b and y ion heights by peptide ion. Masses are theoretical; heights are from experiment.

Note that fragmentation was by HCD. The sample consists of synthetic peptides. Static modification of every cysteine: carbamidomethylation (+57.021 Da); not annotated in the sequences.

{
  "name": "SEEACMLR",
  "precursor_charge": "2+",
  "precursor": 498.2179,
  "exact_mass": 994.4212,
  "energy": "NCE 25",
  "mass_to_charge": [779.354, 217.082, 650.311, 579.274, 346.124, 419.243, 288.203, 175.119, 417.162, 290.141, 390.181, 325.659, 908.396, 454.702],
  "abundance": [100, 62, 49, 30, 14, 14, 10, 9, 5, 4, 3, 2, 2, 1],
  "label": ["y6", "b2", "y5", "y4", "b3", "y3", "y2", "y1", "b4", "y4^2", "y6^2", "y5^2", "y7", "y7^2"]
}

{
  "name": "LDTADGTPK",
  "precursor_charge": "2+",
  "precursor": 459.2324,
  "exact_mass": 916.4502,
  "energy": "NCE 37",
  "mass_to_charge": [244.166, 229.118, 689.346, 517.262, 804.373, 588.299, 402.235, 147.113, 345.213, 330.166],
  "abundance": [100, 25, 19, 14, 14, 12, 11, 10, 5, 2],
  "label": ["y2", "b2", "y7", "y5", "y8", "y6", "y4", "y1", "y3", "b3"]
}

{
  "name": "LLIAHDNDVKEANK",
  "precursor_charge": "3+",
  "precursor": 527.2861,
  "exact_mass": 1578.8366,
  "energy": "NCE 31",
  "mass_to_charge": [677.341, 620.799, 585.281, 227.175, 344.703, 733.884, 461.235, 589.330, 332.193, 892.452, 1032.496, 147.113, 261.156, 295.169, 340.259, 516.751, 688.399, 459.238, 917.469, 446.730, 548.355, 663.382, 777.425, 803.426, 991.521, 1169.555, 411.297, 717.373, 1240.592],
  "abundance": [100, 82, 78, 64, 40, 23, 19, 16, 12, 12, 12, 11, 9, 7, 7, 7, 6, 5, 5, 2, 2, 2, 2, 2, 2, 2, 1, 1, 1],
  "label": ["y12^2", "y11^2", "y10^2", "b2", "y6^2", "y13^2", "y4", "y5", "y3", "b8", "y9", "y1", "y2", "y5^2", "b3", "y9^2", "y6", "y8^2", "y8", "b8^2", "b5", "b6", "b7", "y7", "b9", "y10", "b4", "b13^2", "y11"]
}

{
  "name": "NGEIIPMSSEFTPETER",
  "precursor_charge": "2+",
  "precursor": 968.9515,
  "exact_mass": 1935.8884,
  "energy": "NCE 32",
  "mass_to_charge": [1410.621, 301.114, 414.198, 172.072, 631.305, 1182.527, 1523.705, 879.421, 705.814, 1095.495, 175.119, 405.209, 732.352, 1313.568, 527.282, 762.356, 1008.463, 1636.789],
  "abundance": [100, 61, 39, 24, 11, 9, 9, 7, 6, 6, 5, 4, 4, 4, 3, 3, 3, 3],
  "label": ["y12", "b3", "b4", "b2", "y5", "y10", "y13", "y7", "y12^2", "y9", "y1", "y3", "y6", "y11", "b5", "y13^2", "y8", "y14"]
}

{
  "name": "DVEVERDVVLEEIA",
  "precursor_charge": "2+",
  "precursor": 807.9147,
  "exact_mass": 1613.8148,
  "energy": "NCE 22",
  "mass_to_charge": [706.849, 642.328, 1041.521, 1412.690, 1154.605, 577.806, 203.139, 1283.648, 942.453, 763.391, 332.182, 574.308, 461.224, 521.264, 344.145, 443.214, 215.103, 673.377, 471.730, 728.357, 843.384, 572.256, 1172.616],
  "abundance": [100, 77, 54, 41, 33, 26, 20, 20, 18, 15, 12, 12, 10, 10, 5, 5, 4, 3, 2, 2, 2, 1, 1],
  "label": ["b12^2", "b11^2", "b9", "b12", "b10", "b10^2", "y2", "b11", "b8", "b13^2", "y3", "y5", "y4", "b9^2", "b3", "b4", "b2", "y6", "b8^2", "b6", "b7", "b5", "y10"]
}

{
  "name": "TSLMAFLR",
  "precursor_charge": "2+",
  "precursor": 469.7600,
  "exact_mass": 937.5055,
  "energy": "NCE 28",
  "mass_to_charge": [637.349, 506.309, 750.433, 189.087, 435.271, 837.465, 302.171, 175.119, 375.720, 288.203, 319.178, 433.212],
  "abundance": [100, 72, 67, 30, 18, 16, 13, 6, 5, 4, 2, 2],
  "label": ["y5", "y4", "y6", "b2", "y3", "y7", "b3", "y1", "y6^2", "y2", "y5^2", "b4"]
}

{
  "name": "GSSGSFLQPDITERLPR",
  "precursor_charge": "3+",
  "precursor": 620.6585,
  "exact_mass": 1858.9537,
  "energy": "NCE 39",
  "mass_to_charge": [548.809, 442.769, 669.380, 612.838, 742.915, 145.061, 175.119, 786.431, 272.172, 1096.611, 814.941, 385.256, 500.283, 541.357, 232.093, 271.182, 858.457, 884.531, 771.447, 386.227, 999.558, 376.146, 289.114, 1224.670],
  "abundance": [100, 81, 49, 27, 27, 22, 21, 18, 16, 16, 15, 11, 11, 11, 10, 10, 9, 8, 5, 3, 3, 2, 1, 1],
  "label": ["y9^2", "y7^2", "y11^2", "y10^2", "y12^2", "b2", "y1", "y13^2", "y2", "y9", "y14^2", "y3", "y8^2", "y4", "b3", "y4^2", "y15^2", "y7", "y6", "y6^2", "y8", "b5", "b4", "y10"]
}

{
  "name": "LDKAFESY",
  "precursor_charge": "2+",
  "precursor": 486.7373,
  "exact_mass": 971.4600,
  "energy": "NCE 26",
  "mass_to_charge": [182.081, 269.113, 859.383, 791.393, 704.361, 744.356, 229.118, 575.319, 396.200, 428.250, 357.213, 398.156, 352.684, 616.261],
  "abundance": [100, 56, 45, 42, 37, 28, 13, 13, 10, 8, 4, 4, 2, 1],
  "label": ["y1", "y2", "y7", "b7", "b6", "y6", "b2", "b5", "b7^2", "b4", "b3", "y3", "b6^2", "y5"]
}